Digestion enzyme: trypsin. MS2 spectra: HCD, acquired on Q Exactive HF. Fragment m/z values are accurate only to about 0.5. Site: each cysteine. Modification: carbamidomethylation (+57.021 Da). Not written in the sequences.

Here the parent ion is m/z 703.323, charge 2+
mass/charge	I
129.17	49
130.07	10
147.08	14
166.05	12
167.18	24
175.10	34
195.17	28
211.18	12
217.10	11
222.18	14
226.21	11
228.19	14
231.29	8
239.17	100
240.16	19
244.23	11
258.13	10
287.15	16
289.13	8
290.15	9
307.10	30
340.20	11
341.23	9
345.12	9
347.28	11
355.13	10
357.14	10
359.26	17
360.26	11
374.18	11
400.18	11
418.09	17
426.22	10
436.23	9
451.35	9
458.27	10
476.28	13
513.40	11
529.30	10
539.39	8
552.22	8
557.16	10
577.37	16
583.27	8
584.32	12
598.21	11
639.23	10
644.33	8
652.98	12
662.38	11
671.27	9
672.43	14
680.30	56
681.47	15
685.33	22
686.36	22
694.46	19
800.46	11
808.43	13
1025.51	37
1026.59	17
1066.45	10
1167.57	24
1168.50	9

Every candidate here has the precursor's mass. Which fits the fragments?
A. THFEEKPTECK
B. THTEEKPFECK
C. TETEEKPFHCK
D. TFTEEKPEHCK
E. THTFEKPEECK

Final answer: B, THTEEKPFECK. Number of matched b and y ions: 8 for A, 13 for B, 6 for C, 4 for D and 10 for E.

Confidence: 0.99
Annotation: 129.17 [y_1-H2O], 147.08 [y_1], 211.18 [a_2], 239.17 [b_2], 289.13 [y_2-H2O], 290.15 [y_2-NH3], 307.10 [y_2], 340.20 [b_3], 436.23 [y_3], 583.27 [y_4], 584.32 [y_9²⁺], 598.21 [b_5], 652.98 [y_10²⁺], 680.30 [y_5], 681.47 [y_5+i], 694.46 [parent-H2O²⁺], 808.43 [y_6], 1066.45 [y_8], 1167.57 [y_9], 1168.50 [y_9+i]